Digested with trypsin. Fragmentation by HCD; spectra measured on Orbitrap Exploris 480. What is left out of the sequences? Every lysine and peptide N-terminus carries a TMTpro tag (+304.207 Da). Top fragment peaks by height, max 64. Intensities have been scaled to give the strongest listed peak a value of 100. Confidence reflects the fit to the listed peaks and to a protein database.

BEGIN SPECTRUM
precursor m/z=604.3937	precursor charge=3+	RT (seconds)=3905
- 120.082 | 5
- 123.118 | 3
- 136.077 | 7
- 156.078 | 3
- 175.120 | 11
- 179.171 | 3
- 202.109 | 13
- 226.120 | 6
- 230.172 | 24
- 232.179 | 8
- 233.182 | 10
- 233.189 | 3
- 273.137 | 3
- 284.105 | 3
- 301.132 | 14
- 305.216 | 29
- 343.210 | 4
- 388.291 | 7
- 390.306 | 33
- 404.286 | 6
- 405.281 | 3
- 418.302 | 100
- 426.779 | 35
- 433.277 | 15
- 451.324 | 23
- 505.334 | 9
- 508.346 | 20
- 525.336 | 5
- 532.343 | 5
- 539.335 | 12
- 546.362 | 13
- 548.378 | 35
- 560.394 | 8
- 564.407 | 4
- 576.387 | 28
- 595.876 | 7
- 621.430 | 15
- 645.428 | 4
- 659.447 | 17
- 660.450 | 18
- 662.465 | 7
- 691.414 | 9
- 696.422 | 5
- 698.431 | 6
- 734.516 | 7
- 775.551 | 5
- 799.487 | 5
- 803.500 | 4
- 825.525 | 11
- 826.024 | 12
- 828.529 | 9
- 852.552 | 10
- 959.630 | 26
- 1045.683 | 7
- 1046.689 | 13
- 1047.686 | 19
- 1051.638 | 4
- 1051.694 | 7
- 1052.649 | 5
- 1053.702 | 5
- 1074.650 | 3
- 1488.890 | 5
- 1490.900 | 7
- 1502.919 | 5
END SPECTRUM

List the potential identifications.
KDPQLLGK, high

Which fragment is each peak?
451.32 = y1 +K, 508.35 = y2 +G, 621.43 = y3 +L, 734.52 = y4 +L, 959.63 = y6 +PQ, 1074.65 = y7 +D, 852.55 = b2 +KD, 426.78 = b2^2, 539.34 = b4^2 +PQ, 595.88 = b5^2 +L, 305.22 = tag ion

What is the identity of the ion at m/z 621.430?
The m/z 621.430 peak is y3, meaning the last 3 residues (LGK), charge 1+.